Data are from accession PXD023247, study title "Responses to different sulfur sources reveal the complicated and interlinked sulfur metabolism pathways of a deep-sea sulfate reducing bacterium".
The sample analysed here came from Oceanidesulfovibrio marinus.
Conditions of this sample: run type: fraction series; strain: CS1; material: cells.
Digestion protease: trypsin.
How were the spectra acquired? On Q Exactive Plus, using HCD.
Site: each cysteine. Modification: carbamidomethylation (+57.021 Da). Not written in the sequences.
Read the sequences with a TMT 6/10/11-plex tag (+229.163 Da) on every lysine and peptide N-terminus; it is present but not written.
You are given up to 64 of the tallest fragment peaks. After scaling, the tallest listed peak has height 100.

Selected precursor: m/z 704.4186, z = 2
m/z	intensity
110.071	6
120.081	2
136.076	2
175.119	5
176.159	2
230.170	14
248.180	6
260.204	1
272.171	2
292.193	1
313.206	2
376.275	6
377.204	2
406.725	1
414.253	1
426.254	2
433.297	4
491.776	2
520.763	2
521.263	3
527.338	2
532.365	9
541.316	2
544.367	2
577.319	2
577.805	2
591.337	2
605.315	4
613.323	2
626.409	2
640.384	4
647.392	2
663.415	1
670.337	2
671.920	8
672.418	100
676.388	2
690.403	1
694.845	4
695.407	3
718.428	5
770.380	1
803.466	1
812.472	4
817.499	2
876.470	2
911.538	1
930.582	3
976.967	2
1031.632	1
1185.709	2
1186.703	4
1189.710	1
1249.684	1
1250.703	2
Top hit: M[Oxidation]TLVADVGK
Match confidence: 99%
PTMs: oxidation on M1 | Explained intensity: 66% | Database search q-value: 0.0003
Peaks accounted for:
376.275,y(1) +K
433.297,y(2) +G
532.365,y(3) +V
647.392,y(4) +D
718.428,y(5) +A
817.499,y(6) +V
930.582,y(7) +L
1031.632,y(8) +T
377.204,b(1) +M[Oxidation]
591.337,b(3) +TL
690.403,b(4) +V
876.470,b(6) +AD
414.253,b(2)-CH4SO
527.338,b(3)-CH4SO
626.409,b(4)-CH4SO
812.472,b(6)-CH4SO
911.538,b(7)-CH4SO
672.418,precursor-CH4SO 2+
695.407,precursor-H2O 2+
230.170,intact tag